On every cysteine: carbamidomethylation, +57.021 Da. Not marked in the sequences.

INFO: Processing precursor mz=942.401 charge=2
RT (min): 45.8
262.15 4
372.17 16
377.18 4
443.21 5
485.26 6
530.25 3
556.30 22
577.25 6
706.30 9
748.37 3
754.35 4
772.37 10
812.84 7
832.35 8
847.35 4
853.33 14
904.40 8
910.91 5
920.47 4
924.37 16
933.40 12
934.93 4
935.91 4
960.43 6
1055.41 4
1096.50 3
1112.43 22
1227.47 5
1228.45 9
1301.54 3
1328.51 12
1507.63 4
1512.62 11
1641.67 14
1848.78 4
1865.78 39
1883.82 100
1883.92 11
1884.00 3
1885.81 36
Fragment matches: y2 (262.15) | y3 (377.18) | y5 (577.25) | y6 (706.30) | y7 (853.33) | y8 (924.37) | y9 (1055.41) | y10 (1112.43) | y11 (1227.47) | y12 (1328.51) | y14 (1512.62) | y15 (1641.67) | b3 (372.17) | b4 (485.26) | b5 (556.30) | b7 (772.37) | b9 (960.43) | b14 (1507.63) | b7-18 (754.35) | precursor-18^2 (933.40) | EELA internal (443.21)
Proposed peptide: LEELATDGMAM(ox)EEADSR, very strong
PTMs: oxidation on M11
Calculated mass: 1882.7925 Da
Explained intensity: 44%
Backbone bonds with an ion: 13 of 16
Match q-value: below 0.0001
Observed mass: 1882.787 Da
Residues the ladder does not order: L1-E2, E13-A14, S16-R17

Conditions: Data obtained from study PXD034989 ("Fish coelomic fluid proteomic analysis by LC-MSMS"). The protease used was trypsin. Data were collected on timsTOF Pro.